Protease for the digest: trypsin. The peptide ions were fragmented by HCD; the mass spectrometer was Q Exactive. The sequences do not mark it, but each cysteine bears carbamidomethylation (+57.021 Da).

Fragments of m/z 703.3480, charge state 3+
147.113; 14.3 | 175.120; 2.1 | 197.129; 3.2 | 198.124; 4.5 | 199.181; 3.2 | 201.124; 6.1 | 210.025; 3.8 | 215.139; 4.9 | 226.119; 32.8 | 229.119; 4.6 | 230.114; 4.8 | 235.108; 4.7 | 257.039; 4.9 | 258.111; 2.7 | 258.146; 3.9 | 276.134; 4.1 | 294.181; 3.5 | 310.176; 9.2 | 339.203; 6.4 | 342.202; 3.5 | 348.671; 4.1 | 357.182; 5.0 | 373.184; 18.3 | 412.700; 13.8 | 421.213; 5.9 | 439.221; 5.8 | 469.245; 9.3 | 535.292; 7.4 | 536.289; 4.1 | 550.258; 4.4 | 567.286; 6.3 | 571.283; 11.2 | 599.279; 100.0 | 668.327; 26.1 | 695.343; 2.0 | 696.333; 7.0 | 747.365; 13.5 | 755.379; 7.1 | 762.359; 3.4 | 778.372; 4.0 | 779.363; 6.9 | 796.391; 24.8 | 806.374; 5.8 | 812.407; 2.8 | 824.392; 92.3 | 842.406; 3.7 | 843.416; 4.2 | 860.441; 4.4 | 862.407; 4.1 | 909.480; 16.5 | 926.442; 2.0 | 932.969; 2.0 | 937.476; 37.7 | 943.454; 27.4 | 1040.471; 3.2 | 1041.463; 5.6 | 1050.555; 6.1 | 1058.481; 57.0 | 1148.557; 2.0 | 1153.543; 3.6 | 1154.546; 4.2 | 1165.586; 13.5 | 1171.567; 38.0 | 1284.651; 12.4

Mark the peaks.
y1+ (147.113), int(PQ-CO) (198.124), int(LD-CO) (201.124), int(PQ) (226.119), int(LD) (229.119), int(QT) (230.114), int(QQ[Deamidated]) (258.111), int(FQ) (276.134), y2+ (310.176), int(PQI) (339.203), int(ILD) (342.202), b6++ (348.671), b3+ (373.184), b7++ (412.700), y3+ (439.221), b8++ (469.245), a5+ (571.283), b5+ (599.279), y5+ (668.327), b6+ (696.333), y12++ (755.379), y6-H2O+ (778.372), y6-NH3+ (779.363), y6+ (796.391), b7-H2O+ (806.374), b7+ (824.392), a8+ (909.480), b8+ (937.476), y7+ (943.454), y8-H2O+ (1040.471), y8-NH3+ (1041.463), b9+ (1050.555), y8+ (1058.481), b10-NH3+ (1148.557), y9-NH3+ (1154.546), b10+ (1165.586), y9+ (1171.567), y10+ (1284.651)

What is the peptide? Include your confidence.
RSEPEPQILDFQTQQ[Deamidated]YK
Estimated confidence: highly likely, 95%